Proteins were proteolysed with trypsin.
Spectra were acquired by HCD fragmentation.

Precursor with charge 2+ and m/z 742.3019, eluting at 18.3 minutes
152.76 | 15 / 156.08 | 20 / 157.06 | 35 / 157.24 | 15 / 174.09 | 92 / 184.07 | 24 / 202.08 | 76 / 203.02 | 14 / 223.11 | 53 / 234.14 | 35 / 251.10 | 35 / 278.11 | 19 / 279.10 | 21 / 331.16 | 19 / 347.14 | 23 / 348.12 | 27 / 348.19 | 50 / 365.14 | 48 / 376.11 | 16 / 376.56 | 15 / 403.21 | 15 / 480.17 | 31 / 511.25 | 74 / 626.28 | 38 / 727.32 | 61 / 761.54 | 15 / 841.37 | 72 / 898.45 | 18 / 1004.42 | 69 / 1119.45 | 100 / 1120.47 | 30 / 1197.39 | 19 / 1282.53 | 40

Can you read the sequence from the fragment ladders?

The precursor appears at m/z 742.3019 with charge 2+; its neutral mass is 1482.589 Da.

Reading the y ions from the C-terminus, with water plus a proton (19.018) as the start:
y2 234.14: +215.12 = possibly K + S (order not shown)
y3 348.19: +114.05 = N
y4 511.25: +163.06 = Y
y5 626.28: +115.03 = D
y6 727.32: +101.04 = T
y7 841.37: +114.05 = N
y8 1004.42: +163.05 = Y
y9 1119.45: +115.03 = D
y10 1282.53: +163.08 = Y
What is left from the last y ion to MH+: 201.07 = possibly N + S (order not shown)

b ions: N-terminus first, starting mass one proton (1.007):
b2 202.08: +201.07 = possibly N + S (order not shown)
b3 365.14: +163.06 = Y
b4 480.17: +115.03 = D

Partial sequence: <201.07>YDYNTDYN<215.12>.

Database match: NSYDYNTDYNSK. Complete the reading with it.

The gap of 201.07 is NS, calculated 201.075.
The gap of 215.12 is SK, calculated 215.127.
Its calculated mass is 1482.590 Da, and the precursor gives 1482.589.

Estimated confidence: confident
Marked peaks: a(2) = 174.09, b(2)-H2O = 184.07, b(2) = 202.08, internal SY-CO = 223.11, y(2) = 234.14, internal SY = 251.10, internal YN = 278.11, internal YD = 279.10, y(3)-NH3 = 331.16, b(3)-H2O = 347.14, b(3)-NH3 = 348.12, y(3) = 348.19, b(3) = 365.14, b(4) = 480.17, y(4) = 511.25, y(5) = 626.28, y(6) = 727.32, y(7) = 841.37, y(8) = 1004.42, y(9) = 1119.45, y(10) = 1282.53